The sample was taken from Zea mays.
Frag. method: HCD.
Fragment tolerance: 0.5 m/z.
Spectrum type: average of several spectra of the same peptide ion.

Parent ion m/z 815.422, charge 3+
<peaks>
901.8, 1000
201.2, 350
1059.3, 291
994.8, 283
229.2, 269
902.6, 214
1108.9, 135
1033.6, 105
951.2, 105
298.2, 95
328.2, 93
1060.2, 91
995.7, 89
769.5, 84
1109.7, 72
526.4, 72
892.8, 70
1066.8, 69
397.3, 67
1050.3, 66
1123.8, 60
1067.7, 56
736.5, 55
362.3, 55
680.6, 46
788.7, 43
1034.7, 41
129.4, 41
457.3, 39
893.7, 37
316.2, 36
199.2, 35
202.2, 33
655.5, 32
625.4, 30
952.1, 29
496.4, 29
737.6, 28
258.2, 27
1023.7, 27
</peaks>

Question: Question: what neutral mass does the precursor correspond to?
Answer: Take the m/z, subtract 1.00728, multiply what remains by 3, and you get 2443.244 Da.

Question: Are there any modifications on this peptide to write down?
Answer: No, there is none to report.

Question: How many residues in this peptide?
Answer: 23 residues in total.

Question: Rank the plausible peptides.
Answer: DIVESVPETDRVAPSISSSLSQK 99%

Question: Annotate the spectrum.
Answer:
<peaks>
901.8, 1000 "y17^2"
201.2, 350 "a2"
1059.3, 291 "y20^2"
994.8, 283 "y19^2"
229.2, 269 "b2"
902.6, 214 "unknown"
1108.9, 135 "y21^2"
1033.6, 105 "y10"
951.2, 105 "y18^2"
298.2, 95 "unknown"
328.2, 93 "b3"
1060.2, 91 "unknown"
995.7, 89 "unknown"
769.5, 84 "unknown"
1109.7, 72 "unknown"
526.4, 72 "unknown"
892.8, 70 "unknown"
1066.8, 69 "unknown"
397.3, 67 "unknown"
1050.3, 66 "unknown"
1123.8, 60 "unknown"
1067.7, 56 "unknown"
736.5, 55 "y7"
362.3, 55 "y3"
680.6, 46 "y13^2"
788.7, 43 "y15^2"
1034.7, 41 "y10 isotope"
129.4, 41 "unknown"
457.3, 39 "unknown"
893.7, 37 "unknown"
316.2, 36 "unknown"
199.2, 35 "unknown"
202.2, 33 "unknown"
655.5, 32 "unknown"
625.4, 30 "b6-H2O"
952.1, 29 "unknown"
496.4, 29 "unknown"
737.6, 28 "y7 isotope"
258.2, 27 "y2-NH3"
1023.7, 27 "unknown"
</peaks>

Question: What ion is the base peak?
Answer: The ion at m/z 901.8 is y17^2, corresponding to the last 17 residues (PETDRVAPSISSSLSQK), charge 2+.